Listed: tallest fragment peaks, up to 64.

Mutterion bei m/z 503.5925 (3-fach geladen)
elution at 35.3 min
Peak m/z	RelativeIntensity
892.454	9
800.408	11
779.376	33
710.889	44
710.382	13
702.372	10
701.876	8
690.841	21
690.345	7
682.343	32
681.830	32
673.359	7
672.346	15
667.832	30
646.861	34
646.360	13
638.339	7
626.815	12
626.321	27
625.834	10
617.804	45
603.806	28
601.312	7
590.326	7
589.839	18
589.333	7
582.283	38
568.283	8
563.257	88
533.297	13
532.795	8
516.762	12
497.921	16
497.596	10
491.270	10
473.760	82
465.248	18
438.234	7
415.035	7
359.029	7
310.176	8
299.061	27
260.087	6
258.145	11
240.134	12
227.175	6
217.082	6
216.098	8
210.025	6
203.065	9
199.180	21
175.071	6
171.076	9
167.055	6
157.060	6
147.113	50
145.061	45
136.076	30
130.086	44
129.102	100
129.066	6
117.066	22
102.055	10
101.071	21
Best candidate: YQRDIREAMAQK (prob. 99%)
Molecular formula: C63H105N21O20S
Monoisotopic mass: 1507.7565 Da
Precursor error: -0.6 ppm
Backbone bonds with an ion: 6 of 11
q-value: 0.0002
Source protein: Liprin-alpha-2 (PPFIA2, O75334)
Location: 322-333
Taxon: Homo sapiens
Residues whose order the peaks leave open: Q2-D4, I5-A8
What each peak is:
147.11 y1
473.76 y8++
673.36 y11++
563.26 b4
516.76 b8++
582.28 b9++
617.80 b10++
681.83 b11++
129.10 y1-H2O
130.09 y1-NH3
258.15 y2-NH3
465.25 y8-NH3++
497.60 prec-H2O+++
497.92 prec-NH3+++
101.07 Q immonium
102.06 E immonium
136.08 Y immonium

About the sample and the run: Source species: Homo sapiens. Conditions of this sample: material: brain; extract: sarkosyl-insoluble fraction; method: label-free LC-MS/MS, Q Exactive Plus. Proteins were cut into peptides with trypsin. Fragmentation type: HCD.